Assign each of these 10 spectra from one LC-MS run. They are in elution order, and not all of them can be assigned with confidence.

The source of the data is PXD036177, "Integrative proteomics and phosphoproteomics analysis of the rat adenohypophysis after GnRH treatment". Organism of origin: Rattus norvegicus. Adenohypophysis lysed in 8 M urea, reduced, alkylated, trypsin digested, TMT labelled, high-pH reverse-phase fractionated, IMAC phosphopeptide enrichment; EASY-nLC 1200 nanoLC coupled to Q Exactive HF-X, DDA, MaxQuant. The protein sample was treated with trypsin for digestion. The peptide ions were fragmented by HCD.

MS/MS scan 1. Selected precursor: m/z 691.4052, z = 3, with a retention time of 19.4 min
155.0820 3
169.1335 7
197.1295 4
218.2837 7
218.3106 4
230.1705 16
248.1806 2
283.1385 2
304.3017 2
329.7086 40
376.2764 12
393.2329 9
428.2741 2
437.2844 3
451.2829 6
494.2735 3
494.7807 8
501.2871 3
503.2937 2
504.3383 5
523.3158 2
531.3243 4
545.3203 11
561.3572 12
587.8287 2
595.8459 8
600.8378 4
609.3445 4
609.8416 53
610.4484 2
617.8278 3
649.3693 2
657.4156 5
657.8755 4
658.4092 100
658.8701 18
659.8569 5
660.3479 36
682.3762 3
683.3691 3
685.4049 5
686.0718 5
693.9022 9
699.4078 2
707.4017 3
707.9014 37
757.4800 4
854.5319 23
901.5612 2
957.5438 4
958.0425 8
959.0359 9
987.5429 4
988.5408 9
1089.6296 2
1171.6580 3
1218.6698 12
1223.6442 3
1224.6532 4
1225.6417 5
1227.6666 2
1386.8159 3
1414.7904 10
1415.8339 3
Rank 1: (tmt)-K(tmt)GQESTEPVPGQK(tmt), 99%
Mods: a TMT 6/10/11-plex tag on the N-terminus, a TMT 6/10/11-plex tag on K1 and a TMT 6/10/11-plex tag on K13 | Calculated mass: 2071.1882 Da | Explained intensity: 64%
Peak labels:
internal PG 155.08
internal PV-CO 169.13
internal PV 197.13
intact tag 230.17
internal PGQ 283.14
y4²⁺ 329.71
y1 376.28
b4²⁺ 451.28
y2 504.34
b6²⁺ 545.32
y3 561.36
b7-H2O²⁺ 600.84
b7²⁺ 609.84
b8-H2O²⁺ 649.37
y4 658.41
precursor-H2O³⁺ 685.40
b9²⁺ 707.90
y5 757.48
y6 854.53
b4 901.56
b6 1089.63
y9 1171.66
b7 1218.67
b9 1414.79

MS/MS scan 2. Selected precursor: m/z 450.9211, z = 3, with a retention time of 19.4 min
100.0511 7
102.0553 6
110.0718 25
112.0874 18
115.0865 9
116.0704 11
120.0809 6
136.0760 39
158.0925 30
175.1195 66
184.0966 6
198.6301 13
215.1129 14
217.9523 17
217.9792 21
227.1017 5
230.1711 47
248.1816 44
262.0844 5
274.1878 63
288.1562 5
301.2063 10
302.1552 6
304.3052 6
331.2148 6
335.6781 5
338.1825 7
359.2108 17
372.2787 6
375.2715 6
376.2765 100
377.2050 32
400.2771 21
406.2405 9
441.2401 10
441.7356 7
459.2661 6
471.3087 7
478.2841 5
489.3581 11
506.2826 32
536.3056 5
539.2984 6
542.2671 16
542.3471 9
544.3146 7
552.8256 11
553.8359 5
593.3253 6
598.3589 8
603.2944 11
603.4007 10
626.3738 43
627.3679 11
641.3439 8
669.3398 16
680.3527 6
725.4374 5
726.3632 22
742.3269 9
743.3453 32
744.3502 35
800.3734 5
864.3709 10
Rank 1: (tmt)-IQAESGC(cam)K(tmt), 90%
Mods: a TMT 6/10/11-plex tag on the N-terminus, carbamidomethylation on C7 and a TMT 6/10/11-plex tag on K8 | Calculated mass: 1349.7379 Da | Explained intensity: 17%
Peak labels:
Imm-E 102.06
intact tag 230.17
y1 376.28
b2 471.31
y2 536.31
b3 542.35
y3 593.33
y4 680.35

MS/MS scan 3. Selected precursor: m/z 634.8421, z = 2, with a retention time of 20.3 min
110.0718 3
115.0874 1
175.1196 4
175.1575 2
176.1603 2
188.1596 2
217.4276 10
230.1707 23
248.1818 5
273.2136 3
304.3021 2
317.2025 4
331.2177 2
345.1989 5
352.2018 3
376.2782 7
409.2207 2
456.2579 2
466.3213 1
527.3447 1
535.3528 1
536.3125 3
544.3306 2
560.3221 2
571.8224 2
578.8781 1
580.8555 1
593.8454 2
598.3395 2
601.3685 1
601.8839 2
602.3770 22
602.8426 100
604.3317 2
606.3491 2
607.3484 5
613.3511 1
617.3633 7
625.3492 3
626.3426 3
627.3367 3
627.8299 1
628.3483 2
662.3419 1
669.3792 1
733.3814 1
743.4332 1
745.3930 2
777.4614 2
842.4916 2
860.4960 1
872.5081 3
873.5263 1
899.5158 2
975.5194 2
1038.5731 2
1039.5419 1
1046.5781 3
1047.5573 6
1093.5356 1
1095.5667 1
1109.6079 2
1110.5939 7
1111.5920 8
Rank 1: (tmt)-DM(ox)GLAC(cam)K(tmt), 90%
Mods: a TMT 6/10/11-plex tag on the N-terminus, oxidation on M2, carbamidomethylation on C6 and a TMT 6/10/11-plex tag on K7 | Calculated mass: 1267.6670 Da | Explained intensity: 53%
Peak labels:
intact tag 230.17
a1 317.20
b1 345.20
y4-NH3²⁺ 352.20
y1 376.28
y2 536.31
precursor-CH4SO²⁺ 602.84
y3 607.35
precursor-NH3²⁺ 626.34
b4 662.34
b5-CH4SO 669.38
b5 733.38
y5 777.46
y6-CH4SO 860.50

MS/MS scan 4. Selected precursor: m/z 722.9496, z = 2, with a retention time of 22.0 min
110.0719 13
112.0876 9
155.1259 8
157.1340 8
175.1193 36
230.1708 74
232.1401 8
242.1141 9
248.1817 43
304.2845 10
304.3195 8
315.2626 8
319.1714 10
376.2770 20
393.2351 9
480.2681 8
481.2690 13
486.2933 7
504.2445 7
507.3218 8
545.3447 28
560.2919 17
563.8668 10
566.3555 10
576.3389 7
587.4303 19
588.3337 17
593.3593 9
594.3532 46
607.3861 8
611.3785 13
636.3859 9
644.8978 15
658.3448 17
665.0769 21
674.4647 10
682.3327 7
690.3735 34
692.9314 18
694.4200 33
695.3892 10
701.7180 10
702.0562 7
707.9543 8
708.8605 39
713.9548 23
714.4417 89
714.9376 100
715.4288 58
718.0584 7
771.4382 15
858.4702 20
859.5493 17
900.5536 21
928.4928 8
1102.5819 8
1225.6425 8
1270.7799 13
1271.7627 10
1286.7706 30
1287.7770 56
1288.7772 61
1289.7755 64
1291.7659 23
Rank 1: (tmt)-K(tmt)SPEIISGR, 99%
Mods: a TMT 6/10/11-plex tag on the N-terminus and a TMT 6/10/11-plex tag on K1 | Calculated mass: 1443.8815 Da | Explained intensity: 37%
Peak labels:
Imm-R-NH3 112.09
y1 175.12
intact tag 230.17
y2 232.14
y3 319.17
b5²⁺ 507.32
y5 545.34
b6²⁺ 563.87
b1 587.43
b7²⁺ 607.39
b2 674.46
precursor-H2O²⁺ 713.95
precursor-NH3²⁺ 714.44
precursor-NH3²⁺+i 714.94
y7 771.44
y8 858.47
b4 900.55
b8 1270.78

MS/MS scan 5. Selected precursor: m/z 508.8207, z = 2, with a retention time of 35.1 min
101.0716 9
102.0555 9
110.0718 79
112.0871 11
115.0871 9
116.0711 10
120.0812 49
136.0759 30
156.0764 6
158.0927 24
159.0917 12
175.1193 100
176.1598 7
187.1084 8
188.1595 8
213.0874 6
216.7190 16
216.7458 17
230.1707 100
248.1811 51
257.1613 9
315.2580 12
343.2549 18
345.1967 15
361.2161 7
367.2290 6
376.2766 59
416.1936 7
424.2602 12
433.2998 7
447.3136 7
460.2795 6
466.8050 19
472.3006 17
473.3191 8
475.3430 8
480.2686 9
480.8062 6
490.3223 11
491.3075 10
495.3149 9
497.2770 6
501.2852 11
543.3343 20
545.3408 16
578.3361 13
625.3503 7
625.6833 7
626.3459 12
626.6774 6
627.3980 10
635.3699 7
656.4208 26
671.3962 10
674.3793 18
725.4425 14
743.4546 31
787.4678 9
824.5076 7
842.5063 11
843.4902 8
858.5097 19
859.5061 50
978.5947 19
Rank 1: (tmt)-LEALSVR, 99%
Mods: a TMT 6/10/11-plex tag on the N-terminus | Calculated mass: 1015.6229 Da | Explained intensity: 39%
Peak labels:
Imm-E 102.06
Imm-R-NH3 112.09
y1-NH3 158.09
y1 175.12
intact tag 230.17
y2-NH3 257.16
a1 315.26
b1 343.25
y3 361.22
b2 472.30
b3 543.33
y5 545.34
b4 656.42
y6 674.38
b5-H2O 725.44
b5 743.45
b6-H2O 824.51
b6 842.51

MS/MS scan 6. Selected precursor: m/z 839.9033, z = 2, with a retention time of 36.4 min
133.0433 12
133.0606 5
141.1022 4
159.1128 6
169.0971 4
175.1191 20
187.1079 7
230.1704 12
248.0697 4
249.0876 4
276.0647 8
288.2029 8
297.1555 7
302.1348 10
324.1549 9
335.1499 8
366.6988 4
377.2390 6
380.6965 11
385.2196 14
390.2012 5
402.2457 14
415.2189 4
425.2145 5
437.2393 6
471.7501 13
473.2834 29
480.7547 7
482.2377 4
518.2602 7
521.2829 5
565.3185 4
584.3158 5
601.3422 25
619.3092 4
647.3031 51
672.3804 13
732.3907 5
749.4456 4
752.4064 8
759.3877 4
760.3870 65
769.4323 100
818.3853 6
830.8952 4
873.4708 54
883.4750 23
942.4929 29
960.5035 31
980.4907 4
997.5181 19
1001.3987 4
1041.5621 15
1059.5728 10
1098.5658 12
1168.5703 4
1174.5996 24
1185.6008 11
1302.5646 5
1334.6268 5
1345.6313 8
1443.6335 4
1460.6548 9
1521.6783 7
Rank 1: (tmt)-FSTIASSYEEC(cam)R, 90%
Mods: a TMT 6/10/11-plex tag on the N-terminus and carbamidomethylation on C11 | Calculated mass: 1677.7871 Da | Explained intensity: 10%
Peak labels:
Imm-C(cam) 133.04
y1 175.12
intact tag 230.17
y2 335.15
b1 377.24
b3 565.32
b5 749.45
precursor-H2O²⁺ 830.90
y8 1001.40
y11 1302.56
Apparently also in the isolation window: (tmt)-C(cam)QEILSVDC(cam)STNNPAQANLR, 3+, precursor 840.41. Ions: y2 288.20, y3 402.25, y4 473.28, b2 518.26, y5 601.34, b3 647.30, y6 672.38, b4 760.39, y7 769.43, b5 873.47, y8 883.48, b6 960.50, y9 997.52, b7 1059.57, y10 1098.57, b8 1174.60, y11 1185.60, b9 1334.63, y12 1345.63, y13 1460.65

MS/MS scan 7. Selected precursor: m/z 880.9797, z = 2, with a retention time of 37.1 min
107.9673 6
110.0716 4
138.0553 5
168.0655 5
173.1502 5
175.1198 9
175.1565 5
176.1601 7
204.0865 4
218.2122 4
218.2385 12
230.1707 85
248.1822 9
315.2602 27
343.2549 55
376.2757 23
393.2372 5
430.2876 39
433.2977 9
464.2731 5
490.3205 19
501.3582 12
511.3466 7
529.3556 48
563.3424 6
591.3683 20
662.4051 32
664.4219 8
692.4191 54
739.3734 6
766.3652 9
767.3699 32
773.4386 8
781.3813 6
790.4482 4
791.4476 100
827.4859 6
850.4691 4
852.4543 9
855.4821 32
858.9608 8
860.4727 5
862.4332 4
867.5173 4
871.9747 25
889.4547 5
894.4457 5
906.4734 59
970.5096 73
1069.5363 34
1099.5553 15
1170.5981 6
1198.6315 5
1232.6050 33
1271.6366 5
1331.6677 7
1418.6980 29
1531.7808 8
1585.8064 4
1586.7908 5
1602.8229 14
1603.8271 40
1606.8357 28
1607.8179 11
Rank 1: (tmt)-YAVTDDYQLSK(tmt), 75%; (tmt)-YAVTDDYLQSK(tmt), 10%
The peaks leave doubt about the order of one residue pair.
Peak labels for the first candidate:
intact tag 230.17
y1 376.28
b1 393.24
b2 464.27
b3 563.34
y5 867.52
precursor-H2O²⁺ 871.97
b6 894.45
y8 1198.63

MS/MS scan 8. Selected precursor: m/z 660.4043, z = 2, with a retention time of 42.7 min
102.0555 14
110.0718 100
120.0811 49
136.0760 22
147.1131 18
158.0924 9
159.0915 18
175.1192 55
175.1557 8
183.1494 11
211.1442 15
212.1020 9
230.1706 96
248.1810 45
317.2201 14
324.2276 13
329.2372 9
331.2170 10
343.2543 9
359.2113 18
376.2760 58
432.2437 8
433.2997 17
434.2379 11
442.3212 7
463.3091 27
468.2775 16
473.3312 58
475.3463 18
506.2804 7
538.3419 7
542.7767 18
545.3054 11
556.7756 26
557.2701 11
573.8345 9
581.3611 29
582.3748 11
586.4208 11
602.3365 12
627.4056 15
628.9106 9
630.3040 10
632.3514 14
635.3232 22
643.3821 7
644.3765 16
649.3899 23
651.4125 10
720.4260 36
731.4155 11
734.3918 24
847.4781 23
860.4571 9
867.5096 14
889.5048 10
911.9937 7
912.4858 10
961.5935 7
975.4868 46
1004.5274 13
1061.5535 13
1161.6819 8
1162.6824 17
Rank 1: (tmt)-EFEVLPK(tmt), 99%
Mods: a TMT 6/10/11-plex tag on the N-terminus and a TMT 6/10/11-plex tag on K7 | Calculated mass: 1318.7902 Da | Explained intensity: 30%
Peak labels:
Imm-E 102.06
Imm-F 120.08
intact tag 230.17
a1 331.22
b1 359.21
y1 376.28
y2 473.33
b2 506.28
b3 635.32
b4 734.39
b5 847.48
y6 961.59

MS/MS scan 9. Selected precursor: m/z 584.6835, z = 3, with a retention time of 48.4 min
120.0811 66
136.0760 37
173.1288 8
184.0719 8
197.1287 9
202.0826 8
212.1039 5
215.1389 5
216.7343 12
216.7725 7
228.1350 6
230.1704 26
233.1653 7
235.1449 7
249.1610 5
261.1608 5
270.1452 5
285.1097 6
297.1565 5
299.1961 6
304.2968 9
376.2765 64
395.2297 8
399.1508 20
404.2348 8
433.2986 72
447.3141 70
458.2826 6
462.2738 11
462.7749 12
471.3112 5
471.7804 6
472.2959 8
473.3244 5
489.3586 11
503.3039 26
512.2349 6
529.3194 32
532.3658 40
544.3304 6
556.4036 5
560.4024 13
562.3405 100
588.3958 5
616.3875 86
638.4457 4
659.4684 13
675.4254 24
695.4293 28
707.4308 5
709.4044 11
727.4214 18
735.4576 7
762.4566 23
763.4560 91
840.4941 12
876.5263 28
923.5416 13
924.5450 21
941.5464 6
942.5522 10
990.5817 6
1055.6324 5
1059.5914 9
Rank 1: (tmt)-SSVLFLNSLDAK(tmt), 99%
Mods: a TMT 6/10/11-plex tag on the N-terminus and a TMT 6/10/11-plex tag on K12 | Calculated mass: 1751.0235 Da | Explained intensity: 55%
Peak labels:
Imm-F 120.08
internal NS-H2O 184.07
internal NS 202.08
internal LN 228.14
intact tag 230.17
internal LF-CO 233.17
internal LF 261.16
y1 376.28
b2 404.23
y2 447.31
b3 503.30
y3-H2O 544.33
y3 562.34
a4 588.40
b4 616.39
y4 675.43
a5 735.46
y5 762.46
b5 763.46
precursor²⁺ 876.53
b7 990.58
Apparently also in the isolation window: (tmt)-DIAPTLTLYVGK(tmt), 3+, precursor 583.69. Ions: y2 433.30, b2 458.28, b3 529.32, y3 532.37, y4 695.43, b5 727.42, b7 941.55

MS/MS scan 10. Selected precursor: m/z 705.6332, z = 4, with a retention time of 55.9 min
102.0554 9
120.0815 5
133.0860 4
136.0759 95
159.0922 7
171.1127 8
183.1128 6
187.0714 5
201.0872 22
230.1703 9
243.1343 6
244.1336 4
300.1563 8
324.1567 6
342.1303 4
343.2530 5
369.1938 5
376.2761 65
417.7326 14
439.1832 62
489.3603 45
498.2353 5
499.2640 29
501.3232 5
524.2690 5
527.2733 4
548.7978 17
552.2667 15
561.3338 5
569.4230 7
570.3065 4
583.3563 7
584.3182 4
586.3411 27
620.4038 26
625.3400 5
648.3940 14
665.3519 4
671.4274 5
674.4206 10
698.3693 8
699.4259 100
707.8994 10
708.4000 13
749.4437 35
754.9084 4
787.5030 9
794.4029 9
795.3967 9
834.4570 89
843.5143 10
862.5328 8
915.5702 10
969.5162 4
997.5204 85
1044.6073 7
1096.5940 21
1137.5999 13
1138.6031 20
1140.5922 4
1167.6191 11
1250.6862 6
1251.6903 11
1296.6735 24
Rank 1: (tmt)-ITHEVDELTQIIADVSQDPTLPR, 90%
Mods: a TMT 6/10/11-plex tag on the N-terminus | Calculated mass: 2818.4915 Da | Explained intensity: 13%
Peak labels:
Imm-E 102.06
intact tag 230.17
b1 343.25
b7²⁺ 527.27
y5 583.36
b9-H2O²⁺ 625.34
y6 698.37
b11²⁺ 754.91
b16²⁺ 997.52
b19²⁺ 1167.62